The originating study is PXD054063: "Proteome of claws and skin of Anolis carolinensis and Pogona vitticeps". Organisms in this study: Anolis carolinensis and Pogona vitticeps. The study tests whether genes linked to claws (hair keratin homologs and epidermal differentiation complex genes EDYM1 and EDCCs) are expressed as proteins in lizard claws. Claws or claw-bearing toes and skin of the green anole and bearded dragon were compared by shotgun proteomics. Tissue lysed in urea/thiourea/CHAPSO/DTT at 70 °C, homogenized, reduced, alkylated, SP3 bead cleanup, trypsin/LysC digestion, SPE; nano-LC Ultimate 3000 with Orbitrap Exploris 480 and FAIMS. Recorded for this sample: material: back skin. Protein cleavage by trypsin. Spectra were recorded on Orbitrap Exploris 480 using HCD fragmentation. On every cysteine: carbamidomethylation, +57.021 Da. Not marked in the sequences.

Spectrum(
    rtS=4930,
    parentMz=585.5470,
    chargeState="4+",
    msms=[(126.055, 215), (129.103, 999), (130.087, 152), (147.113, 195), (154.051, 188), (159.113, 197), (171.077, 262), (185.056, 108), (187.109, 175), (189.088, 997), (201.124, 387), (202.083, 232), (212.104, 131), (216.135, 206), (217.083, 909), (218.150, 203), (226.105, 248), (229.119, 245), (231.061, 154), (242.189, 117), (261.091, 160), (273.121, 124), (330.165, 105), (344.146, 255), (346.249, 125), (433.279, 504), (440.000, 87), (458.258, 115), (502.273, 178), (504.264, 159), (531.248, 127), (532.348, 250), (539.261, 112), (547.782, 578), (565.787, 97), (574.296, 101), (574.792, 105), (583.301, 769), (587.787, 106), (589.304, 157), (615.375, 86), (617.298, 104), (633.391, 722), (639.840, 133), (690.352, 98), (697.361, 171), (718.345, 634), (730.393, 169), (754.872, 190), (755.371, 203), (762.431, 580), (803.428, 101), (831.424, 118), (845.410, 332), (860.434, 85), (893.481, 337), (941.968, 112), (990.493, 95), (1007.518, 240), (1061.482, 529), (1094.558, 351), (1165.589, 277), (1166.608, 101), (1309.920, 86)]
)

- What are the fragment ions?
  147.113 -> y1 +K, 218.150 -> y2 +A, 346.249 -> y3 +K, 433.279 -> y4 +S, 532.348 -> y5 +V, 633.391 -> y6 +T, 762.431 -> y7 +E, 893.481 -> y8 +M, 1007.518 -> y9 +N, 504.264 -> y9²⁺, 1094.558 -> y10 +S, 547.782 -> y10²⁺, 1165.589 -> y11 +A, 583.301 -> y11²⁺, 639.840 -> y12²⁺ +L, 697.361 -> y13²⁺ +D, 754.872 -> y14²⁺ +D, 217.083 -> b2 +SE, 330.165 -> b3 +L, 458.258 -> b4 +K, 589.304 -> b5 +M, 718.345 -> b6 +E, 831.424 -> b7 +I, 1061.482 -> b9 +DD, 531.248 -> b9²⁺, 587.787 -> b10²⁺ +L, 129.103 -> y1-H2O, 130.087 -> y1-NH3, 201.124 -> y2-NH3, 615.375 -> y6-H2O, 990.493 -> y9-NH3, 539.261 -> y10-NH3²⁺, 574.296 -> y11-H2O²⁺, 574.792 -> y11-NH3²⁺, 189.088 -> a2, 690.352 -> a6, 159.113 -> internal VS-CO, 187.109 -> internal VS, 202.083 -> internal SN, 216.135 -> internal SK, 229.119 -> internal ID, 231.061 -> internal DD, 242.189 -> internal LK, 261.091 -> internal ME, 273.121 -> internal ASN, 344.146 -> internal IDD, 502.273 -> internal ELKM, 755.371 -> y14²⁺+i

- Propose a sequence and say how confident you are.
  SELKMEIDDLASNMETVSKAK 99%

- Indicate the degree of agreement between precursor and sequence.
  The deviation from the calculated m/z of 585.5422 is +8.2 ppm.